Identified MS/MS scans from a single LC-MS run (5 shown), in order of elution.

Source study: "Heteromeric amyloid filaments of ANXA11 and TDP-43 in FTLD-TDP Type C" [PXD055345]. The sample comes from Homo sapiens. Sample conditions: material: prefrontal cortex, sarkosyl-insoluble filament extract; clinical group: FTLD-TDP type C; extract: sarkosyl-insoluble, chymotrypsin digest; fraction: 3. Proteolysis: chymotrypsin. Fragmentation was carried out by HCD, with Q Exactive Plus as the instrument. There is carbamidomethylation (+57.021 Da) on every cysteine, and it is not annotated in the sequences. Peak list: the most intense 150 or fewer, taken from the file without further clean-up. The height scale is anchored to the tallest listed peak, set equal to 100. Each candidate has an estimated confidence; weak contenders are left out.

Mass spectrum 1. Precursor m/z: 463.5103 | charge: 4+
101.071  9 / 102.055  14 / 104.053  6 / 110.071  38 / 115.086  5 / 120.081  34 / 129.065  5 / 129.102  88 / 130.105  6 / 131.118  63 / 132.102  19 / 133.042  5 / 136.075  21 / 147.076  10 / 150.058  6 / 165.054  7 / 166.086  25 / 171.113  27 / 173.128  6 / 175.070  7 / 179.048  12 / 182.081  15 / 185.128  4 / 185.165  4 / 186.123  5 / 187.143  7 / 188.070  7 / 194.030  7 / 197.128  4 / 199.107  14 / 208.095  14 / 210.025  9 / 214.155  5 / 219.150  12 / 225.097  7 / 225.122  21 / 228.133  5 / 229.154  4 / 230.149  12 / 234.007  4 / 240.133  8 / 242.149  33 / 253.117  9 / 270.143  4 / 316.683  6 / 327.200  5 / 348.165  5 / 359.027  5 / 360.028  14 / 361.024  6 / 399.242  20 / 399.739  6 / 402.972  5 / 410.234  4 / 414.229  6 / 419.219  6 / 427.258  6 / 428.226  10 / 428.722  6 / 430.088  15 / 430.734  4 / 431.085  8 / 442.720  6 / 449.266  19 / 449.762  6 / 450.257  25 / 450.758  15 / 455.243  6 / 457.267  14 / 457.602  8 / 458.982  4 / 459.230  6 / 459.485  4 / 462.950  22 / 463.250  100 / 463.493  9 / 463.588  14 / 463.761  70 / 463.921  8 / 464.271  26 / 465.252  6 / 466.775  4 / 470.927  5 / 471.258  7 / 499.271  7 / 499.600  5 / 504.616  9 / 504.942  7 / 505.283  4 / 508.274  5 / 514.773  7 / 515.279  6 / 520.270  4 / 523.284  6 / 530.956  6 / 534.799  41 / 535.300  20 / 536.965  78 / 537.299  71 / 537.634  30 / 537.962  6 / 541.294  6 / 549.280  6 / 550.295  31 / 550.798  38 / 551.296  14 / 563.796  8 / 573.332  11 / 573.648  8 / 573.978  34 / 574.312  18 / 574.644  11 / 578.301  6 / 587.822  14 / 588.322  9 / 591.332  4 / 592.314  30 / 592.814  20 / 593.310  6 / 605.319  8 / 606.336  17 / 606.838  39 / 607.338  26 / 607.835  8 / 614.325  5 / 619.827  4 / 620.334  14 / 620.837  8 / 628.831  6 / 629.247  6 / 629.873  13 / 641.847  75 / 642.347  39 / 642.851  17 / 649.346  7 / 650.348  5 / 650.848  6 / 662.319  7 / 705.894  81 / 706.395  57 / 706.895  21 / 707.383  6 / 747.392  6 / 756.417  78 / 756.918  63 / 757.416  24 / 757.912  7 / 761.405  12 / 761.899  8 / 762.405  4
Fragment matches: y13²⁺ (705.894); y14²⁺ (756.417); y15³⁺ (536.965); y12²⁺ (641.847); y15³⁺ 13C (537.299); y14²⁺ 13C (756.918); y13²⁺ 13C (706.395); y10²⁺ (534.799); y12²⁺ 13C (642.347); b16³⁺ 13C (573.978); b2 (242.149); y15³⁺ 13C2 (537.634); y11²⁺ (592.314); y14²⁺ 13C2 (757.416); b2-NH3 (225.122); y13²⁺ 13C2 (706.895); y7²⁺ (399.242); y11²⁺ 13C (592.814); y10²⁺ 13C (535.300); y1 (132.102); b16³⁺ 13C2 (574.312); y12²⁺ 13C2 (642.851); imm(E) (102.055); b16³⁺ 13C3 (574.644); y14³⁺ (504.616); imm(Q) (101.071); b16³⁺ (573.648); int. EGRR (499.271); y13³⁺ 13C (471.258); y14²⁺ 13C3 (757.912); int. PTKVD (541.294); y8-NH3²⁺ (455.243); y13³⁺ (470.927); int. PTK (327.200); a2 (214.155); y2-H2O (185.128)
Putative peptide: LQPTKVDAAEGRRPQAL selected as M+1 - 99%
Bonds covered: 8 of 16
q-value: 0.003
Protein match: Tyrosine-protein phosphatase non-receptor type 23 (PTPN23, Q9H3S7)
Protein's organism: Homo sapiens
Order taken from the database: L1-Q2, A8-E10, G11-A16

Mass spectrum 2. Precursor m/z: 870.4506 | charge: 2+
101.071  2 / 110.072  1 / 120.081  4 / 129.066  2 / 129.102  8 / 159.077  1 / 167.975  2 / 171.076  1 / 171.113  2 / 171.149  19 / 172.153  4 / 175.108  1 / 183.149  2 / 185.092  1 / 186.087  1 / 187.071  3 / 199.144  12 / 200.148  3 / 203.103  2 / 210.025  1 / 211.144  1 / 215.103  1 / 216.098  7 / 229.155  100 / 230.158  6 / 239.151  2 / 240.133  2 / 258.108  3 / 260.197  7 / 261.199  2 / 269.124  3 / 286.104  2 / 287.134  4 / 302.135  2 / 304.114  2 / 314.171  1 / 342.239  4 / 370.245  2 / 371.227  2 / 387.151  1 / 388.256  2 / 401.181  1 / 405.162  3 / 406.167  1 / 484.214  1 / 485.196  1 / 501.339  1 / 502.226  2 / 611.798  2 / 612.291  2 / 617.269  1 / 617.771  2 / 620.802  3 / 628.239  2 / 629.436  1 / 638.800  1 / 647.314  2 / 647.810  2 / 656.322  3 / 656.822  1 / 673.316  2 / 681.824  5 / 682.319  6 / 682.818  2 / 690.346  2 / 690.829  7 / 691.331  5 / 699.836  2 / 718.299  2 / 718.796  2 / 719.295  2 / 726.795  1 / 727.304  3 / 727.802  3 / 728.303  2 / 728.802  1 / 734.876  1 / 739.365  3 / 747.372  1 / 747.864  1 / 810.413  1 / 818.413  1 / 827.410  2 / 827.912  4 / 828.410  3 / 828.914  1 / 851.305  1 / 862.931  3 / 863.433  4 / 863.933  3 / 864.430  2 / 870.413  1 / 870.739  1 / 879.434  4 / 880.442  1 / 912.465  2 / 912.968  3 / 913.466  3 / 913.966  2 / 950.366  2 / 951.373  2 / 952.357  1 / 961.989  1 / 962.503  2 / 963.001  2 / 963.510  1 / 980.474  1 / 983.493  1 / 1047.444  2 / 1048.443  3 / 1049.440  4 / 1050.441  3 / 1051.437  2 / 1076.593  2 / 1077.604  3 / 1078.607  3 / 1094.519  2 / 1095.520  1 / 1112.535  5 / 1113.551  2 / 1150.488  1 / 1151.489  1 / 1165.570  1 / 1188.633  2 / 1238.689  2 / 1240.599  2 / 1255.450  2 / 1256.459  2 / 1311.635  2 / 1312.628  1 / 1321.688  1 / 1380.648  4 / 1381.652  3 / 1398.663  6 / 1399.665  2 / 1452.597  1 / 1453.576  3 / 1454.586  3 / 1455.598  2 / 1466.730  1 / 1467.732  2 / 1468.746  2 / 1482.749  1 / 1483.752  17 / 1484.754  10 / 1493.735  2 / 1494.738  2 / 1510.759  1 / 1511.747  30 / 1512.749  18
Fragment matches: y2 (229.155); b14 (1511.747); b14 13C (1512.749); a14 (1483.752); a14 13C (1484.754); b13-H2O²⁺ (690.829); b2 (216.098); y2 13C (230.158); b13 (1398.663); b10 (1112.535); b13-H2O²⁺ 13C (691.331); y3 (342.239); b3 (287.134); b13-H2O (1380.648); int. Q(+0.98)Q (258.108); b11²⁺ (620.802); b3-H2O (269.124); b13-H2O 13C (1381.652); b12²⁺ (656.322); b12-NH3²⁺ (647.810); b5 (502.226); b12 (1311.635); imm(Q) (101.071); b13 13C (1399.665); b11-NH3²⁺ (612.291); b11-H2O²⁺ (611.798); b12-H2O²⁺ (647.314); y11 (1238.689); b13²⁺ (699.836); b14-H2O (1493.735); b10-H2O (1094.519); b11 (1240.599); b14-H2O 13C (1494.738); b4 (401.181); b14-H2O²⁺ (747.372); b5-NH3 (485.196); int. AS (159.077); b9 (983.493); y2-H2O (211.144); b14-NH3²⁺ (747.864); int. NA (186.087); b12²⁺ 13C (656.822); b10-H2O 13C (1095.520); b12 13C (1312.628); b5-H2O (484.214)
Putative peptide: TNANTPDRLQ(+0.98)QASLPL - 98%
Mass error: +1.0 ppm
Bonds covered: 10 of 15
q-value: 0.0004
Protein match: Chymotrypsinogen A (P00766)
Protein's organism: Bos taurus
Order taken from the database: T1-N2, P6-L9, P15-L16

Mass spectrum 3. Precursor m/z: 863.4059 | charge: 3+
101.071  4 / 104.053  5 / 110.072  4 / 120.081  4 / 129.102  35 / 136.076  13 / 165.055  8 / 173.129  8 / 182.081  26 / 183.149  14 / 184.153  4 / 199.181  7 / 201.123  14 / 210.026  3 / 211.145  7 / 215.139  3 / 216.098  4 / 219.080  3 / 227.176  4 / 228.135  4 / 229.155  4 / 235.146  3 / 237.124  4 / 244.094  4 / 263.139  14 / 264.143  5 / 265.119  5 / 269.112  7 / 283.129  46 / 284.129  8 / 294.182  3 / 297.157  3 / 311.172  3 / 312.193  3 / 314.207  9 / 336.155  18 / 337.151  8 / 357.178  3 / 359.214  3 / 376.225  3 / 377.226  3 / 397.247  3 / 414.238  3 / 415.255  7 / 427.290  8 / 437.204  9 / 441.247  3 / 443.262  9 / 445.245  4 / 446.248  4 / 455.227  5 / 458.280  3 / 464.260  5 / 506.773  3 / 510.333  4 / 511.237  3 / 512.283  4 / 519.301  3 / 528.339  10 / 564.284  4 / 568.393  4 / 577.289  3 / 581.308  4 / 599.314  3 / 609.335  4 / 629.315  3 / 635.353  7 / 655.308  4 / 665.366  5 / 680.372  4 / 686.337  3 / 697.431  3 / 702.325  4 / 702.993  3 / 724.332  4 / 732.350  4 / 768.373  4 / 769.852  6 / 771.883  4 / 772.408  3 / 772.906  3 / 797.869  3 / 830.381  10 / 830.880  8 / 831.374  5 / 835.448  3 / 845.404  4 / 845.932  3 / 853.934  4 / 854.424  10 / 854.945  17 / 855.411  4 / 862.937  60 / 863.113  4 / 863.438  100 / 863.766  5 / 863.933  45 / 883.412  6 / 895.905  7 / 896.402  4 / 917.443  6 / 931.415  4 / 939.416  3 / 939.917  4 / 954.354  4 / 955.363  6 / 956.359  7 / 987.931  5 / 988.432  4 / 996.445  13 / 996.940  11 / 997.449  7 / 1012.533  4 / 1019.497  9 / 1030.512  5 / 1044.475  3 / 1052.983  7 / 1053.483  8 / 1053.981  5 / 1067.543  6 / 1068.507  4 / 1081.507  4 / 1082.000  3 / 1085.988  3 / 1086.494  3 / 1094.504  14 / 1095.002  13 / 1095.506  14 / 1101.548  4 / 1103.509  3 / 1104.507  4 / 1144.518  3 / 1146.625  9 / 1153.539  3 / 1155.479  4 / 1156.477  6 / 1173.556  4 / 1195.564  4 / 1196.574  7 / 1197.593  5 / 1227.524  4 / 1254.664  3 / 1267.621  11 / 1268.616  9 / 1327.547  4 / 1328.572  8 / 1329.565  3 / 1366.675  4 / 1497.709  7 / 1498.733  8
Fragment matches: y2 (283.129); y1 (182.081); b19-H2O²⁺ 13C2 (1095.506); b19-H2O²⁺ (1094.504); imm(Y) (136.076); b19-H2O²⁺ 13C (1095.002); b17²⁺ (996.445); b17²⁺ 13C (996.940); b14²⁺ (830.381); int. ITV (314.207); y2 13C (284.129); b14²⁺ 13C (830.880); b18²⁺ 13C (1053.483); b15²⁺ (895.905); b18²⁺ (1052.983); int. ITVT (415.255); b17²⁺ 13C2 (997.449); imm(M) (104.053); b18²⁺ 13C2 (1053.981); b17-NH3²⁺ (987.931); y2-H2O (265.119); b15²⁺ 13C (896.402); b5 (568.393); imm(Q) (101.071); b9 (1012.533); b17-NH3²⁺ 13C (988.432); b16²⁺ 13C (939.917); b12²⁺ (686.337); b7-NH3²⁺ (376.225); b16²⁺ (939.416); b11²⁺ (629.315); b19²⁺ (1103.509); b6 (697.431); b18-NH3²⁺ (1044.475); b9²⁺ (506.773); b20-NH3²⁺ (1144.518)
Putative peptide: RGKLIEAEDNMNCQMSNITVTY selected as M+1 - 90%
Bonds covered: 13 of 21
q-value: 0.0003
Protein match: Small nuclear ribonucleoprotein Sm D3 (SNRPD3, P62318)
Protein's organism: Homo sapiens
Order taken from the database: R1-I5, A7-D9, N10-M11, C13-Q14

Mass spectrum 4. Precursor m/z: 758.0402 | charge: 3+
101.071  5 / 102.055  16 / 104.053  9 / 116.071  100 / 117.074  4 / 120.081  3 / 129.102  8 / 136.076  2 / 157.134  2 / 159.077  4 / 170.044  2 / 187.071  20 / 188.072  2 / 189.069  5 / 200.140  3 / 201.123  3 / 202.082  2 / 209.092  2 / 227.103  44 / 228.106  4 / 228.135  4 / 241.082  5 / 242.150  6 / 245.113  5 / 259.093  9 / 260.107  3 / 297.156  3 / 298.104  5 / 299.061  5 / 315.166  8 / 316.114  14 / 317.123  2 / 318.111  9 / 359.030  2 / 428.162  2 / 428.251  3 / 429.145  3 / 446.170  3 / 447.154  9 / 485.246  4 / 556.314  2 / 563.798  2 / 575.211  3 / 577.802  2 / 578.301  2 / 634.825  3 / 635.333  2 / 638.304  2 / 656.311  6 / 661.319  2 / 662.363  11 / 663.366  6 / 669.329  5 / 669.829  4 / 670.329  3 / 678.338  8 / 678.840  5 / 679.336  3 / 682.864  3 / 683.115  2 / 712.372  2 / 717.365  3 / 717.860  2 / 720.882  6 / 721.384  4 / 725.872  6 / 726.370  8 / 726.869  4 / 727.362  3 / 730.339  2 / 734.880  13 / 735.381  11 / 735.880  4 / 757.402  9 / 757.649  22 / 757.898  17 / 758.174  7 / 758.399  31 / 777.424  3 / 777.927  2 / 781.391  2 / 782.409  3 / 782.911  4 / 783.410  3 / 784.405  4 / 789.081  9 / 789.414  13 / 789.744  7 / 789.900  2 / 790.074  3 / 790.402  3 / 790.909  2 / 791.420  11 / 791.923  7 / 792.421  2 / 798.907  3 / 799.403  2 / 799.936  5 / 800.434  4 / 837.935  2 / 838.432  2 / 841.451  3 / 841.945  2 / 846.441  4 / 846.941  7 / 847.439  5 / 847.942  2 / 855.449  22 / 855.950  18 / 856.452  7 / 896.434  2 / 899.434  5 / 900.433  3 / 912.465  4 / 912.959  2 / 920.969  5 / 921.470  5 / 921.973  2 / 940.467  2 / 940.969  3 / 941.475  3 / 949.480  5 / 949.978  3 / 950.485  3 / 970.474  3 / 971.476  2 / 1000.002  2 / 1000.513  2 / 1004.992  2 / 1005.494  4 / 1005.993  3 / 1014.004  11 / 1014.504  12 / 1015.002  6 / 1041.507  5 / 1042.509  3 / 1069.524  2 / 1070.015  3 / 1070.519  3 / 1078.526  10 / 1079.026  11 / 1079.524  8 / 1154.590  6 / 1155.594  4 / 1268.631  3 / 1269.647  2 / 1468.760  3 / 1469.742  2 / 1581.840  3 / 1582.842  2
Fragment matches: y1 (116.071); y2-H2O (227.103); b16²⁺ (855.449); int. DA (187.071); b16²⁺ 13C (855.950); a1 (102.055); int. GEE (316.114); b14²⁺ (734.880); b19²⁺ 13C (1014.504); b20²⁺ 13C (1079.026); b19²⁺ (1014.004); b14²⁺ 13C (735.381); b15²⁺ (791.420); b20²⁺ (1078.526); int. MGE (318.111); imm(M) (104.053); int. EE (259.093); int. MGEE (447.154); b20²⁺ 13C2 (1079.524); int. KDA (315.166); b13²⁺ (678.338); b14-NH3²⁺ (726.370); b16²⁺ 13C2 (856.452); b15²⁺ 13C (791.923); b16-NH3²⁺ (846.941); int. LQ (242.150); b19²⁺ 13C2 (1015.002); b14-H2O²⁺ (725.872); b11 (1154.590); b6 (656.311); b13²⁺ 13C (678.840); imm(Q) (101.071); b10 (1041.507); b8 (899.434); y2 (245.113); b13-H2O²⁺ (669.329); int. EE-H2O (241.082); b17²⁺ (920.969); int. MG (189.069); b18²⁺ (949.480); b17²⁺ 13C (921.470); int. GEE-H2O (298.104); b16-NH3²⁺ 13C (847.439); b16-H2O²⁺ (846.441); b14²⁺ 13C2 (735.880); int. DA-CO (159.077); b13-H2O²⁺ 13C (669.829); b15-NH3²⁺ (782.911); y1 13C (117.074); int. IN (228.135); b7 (784.405); b19-NH3²⁺ (1005.494); y2-H2O 13C (228.106); b11 13C (1155.594); b4 (485.246); b17-NH3²⁺ (912.465); b14-NH3²⁺ 13C (726.869); int. INSL (428.251); int. QMGE (446.170); b15 (1581.840); b9 (970.474); b15-H2O²⁺ (782.409); int. SL (201.123); b18²⁺ 13C (949.978); b20-NH3²⁺ (1070.015); b18²⁺ 13C2 (950.485); b12²⁺ (634.825); b15-NH3²⁺ 13C (783.410); int. QM (260.107); int. IN-CO (200.140); b13-H2O²⁺ 13C2 (670.329); b14 (1468.760); b20-NH3²⁺ 13C (1070.519); b19-NH3²⁺ 13C (1005.993); b18-H2O²⁺ 13C (940.969); b12 (1268.631); b10 13C (1042.509); b18-H2O²⁺ 13C2 (941.475); b13²⁺ 13C2 (679.336); b8 13C (900.433); int. NS (202.082); b15²⁺ 13C2 (792.421); b17²⁺ 13C2 (921.973); b11²⁺ (577.802); b15 13C (1582.842); b19-H2O²⁺ (1004.992); b6-H2O (638.304); b18-H2O²⁺ (940.467); b20-H2O²⁺ (1069.524); b9 13C (971.476); b16-NH3²⁺ 13C2 (847.942); b11²⁺ 13C (578.301)
Putative peptide: EAQRGNKDAAINSLLQMGEEP selected as M+1 - 99%
Bonds covered: 16 of 20
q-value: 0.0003
Protein match: Toll-interacting protein (TOLLIP, Q9H0E2)
Protein's organism: Homo sapiens
Order taken from the database: E1-R4, G5-N6

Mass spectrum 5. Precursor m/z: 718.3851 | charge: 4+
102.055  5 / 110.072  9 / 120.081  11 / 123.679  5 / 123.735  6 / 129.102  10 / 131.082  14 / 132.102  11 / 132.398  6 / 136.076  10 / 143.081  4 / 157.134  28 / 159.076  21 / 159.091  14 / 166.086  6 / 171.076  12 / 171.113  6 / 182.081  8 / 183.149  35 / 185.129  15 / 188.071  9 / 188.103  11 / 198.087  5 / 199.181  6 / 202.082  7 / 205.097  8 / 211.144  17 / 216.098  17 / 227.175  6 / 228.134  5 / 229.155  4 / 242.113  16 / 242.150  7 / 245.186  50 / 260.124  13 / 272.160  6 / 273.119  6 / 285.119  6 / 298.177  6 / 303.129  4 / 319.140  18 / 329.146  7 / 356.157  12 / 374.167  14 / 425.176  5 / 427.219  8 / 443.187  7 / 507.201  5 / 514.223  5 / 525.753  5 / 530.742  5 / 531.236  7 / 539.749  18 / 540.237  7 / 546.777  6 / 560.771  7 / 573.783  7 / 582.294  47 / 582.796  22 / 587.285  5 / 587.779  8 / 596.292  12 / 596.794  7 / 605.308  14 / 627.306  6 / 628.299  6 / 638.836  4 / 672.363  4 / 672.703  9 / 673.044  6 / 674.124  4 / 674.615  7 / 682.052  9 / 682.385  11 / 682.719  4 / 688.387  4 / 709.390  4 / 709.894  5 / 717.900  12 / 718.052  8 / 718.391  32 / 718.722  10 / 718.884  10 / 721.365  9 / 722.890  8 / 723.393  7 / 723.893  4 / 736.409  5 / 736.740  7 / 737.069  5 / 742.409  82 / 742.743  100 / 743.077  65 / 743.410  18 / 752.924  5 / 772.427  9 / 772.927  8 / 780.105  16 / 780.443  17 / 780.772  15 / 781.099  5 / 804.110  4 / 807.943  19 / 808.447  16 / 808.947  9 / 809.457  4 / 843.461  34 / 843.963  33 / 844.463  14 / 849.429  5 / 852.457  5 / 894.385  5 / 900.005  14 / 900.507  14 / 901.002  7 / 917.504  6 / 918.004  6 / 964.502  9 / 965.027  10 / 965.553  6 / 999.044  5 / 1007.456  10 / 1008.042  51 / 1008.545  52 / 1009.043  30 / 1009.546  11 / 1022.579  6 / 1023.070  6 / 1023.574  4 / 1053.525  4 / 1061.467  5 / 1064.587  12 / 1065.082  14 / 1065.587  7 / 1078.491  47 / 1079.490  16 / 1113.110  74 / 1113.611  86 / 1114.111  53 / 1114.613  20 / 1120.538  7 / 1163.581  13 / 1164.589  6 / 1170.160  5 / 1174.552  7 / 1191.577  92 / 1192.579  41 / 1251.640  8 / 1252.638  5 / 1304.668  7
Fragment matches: y20³⁺ 13C (742.743); y20²⁺ 13C (1113.611); y20³⁺ (742.409); y20²⁺ (1113.110); y20³⁺ 13C2 (743.077); y20²⁺ 13C2 (1114.111); y18²⁺ 13C (1008.545); y18²⁺ (1008.042); y15²⁺ (843.461); y15²⁺ 13C (843.963); y18²⁺ 13C2 (1009.043); b2 (159.076); y20²⁺ 13C3 (1114.613); y14²⁺ (807.943); y20³⁺ 13C3 (743.410); y2 (319.140); y21³⁺ 13C (780.443); y21³⁺ (780.105); int. TSA-H2O (242.113); y14²⁺ 13C (808.447); y21³⁺ 13C2 (780.772); y15²⁺ 13C2 (844.463); b4 (374.167); y16²⁺ 13C (900.507); a2 (131.082); y16²⁺ (900.005); y19²⁺ 13C (1065.082); int. TSA (260.124); b4-H2O (356.157); y19²⁺ (1064.587); y18²⁺ 13C3 (1009.546); imm(Y) (136.076); imm(H) (110.072); y13²⁺ (772.427); y14²⁺ 13C2 (808.947); y18³⁺ 13C (672.703); y13²⁺ 13C (772.927); int. PISE (427.219); y1 (182.081); y12²⁺ (722.890); y19²⁺ 13C2 (1065.587); b5-H2O (443.187); int. AAV (242.150); y16²⁺ 13C2 (901.002); y12²⁺ 13C (723.393); int. PIS (298.177); int. SAL (272.160); int. SNT-H2O (285.119); b3 (273.119); y18³⁺ 13C2 (673.044); b7-H2O (627.306); b7-NH3 (628.299); y4 (507.201); b6-H2O (514.223); y18-H2O²⁺ (999.044); imm(E) (102.055); y12²⁺ 13C2 (723.893); y18³⁺ (672.363); b11-H2O (1053.525); int. SNT (303.129)
Putative peptide: ASNTSALPISEIAAVSKRPEKVIGMHY selected as M+1 - 99%
Bonds covered: 15 of 26
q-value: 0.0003
Protein match: Trifunctional enzyme subunit alpha, mitochondrial (HADHA, P40939)
Protein's organism: Homo sapiens
Order taken from the database: A1-S2, S5-A6, S10-E11, S16-I23, G24-M25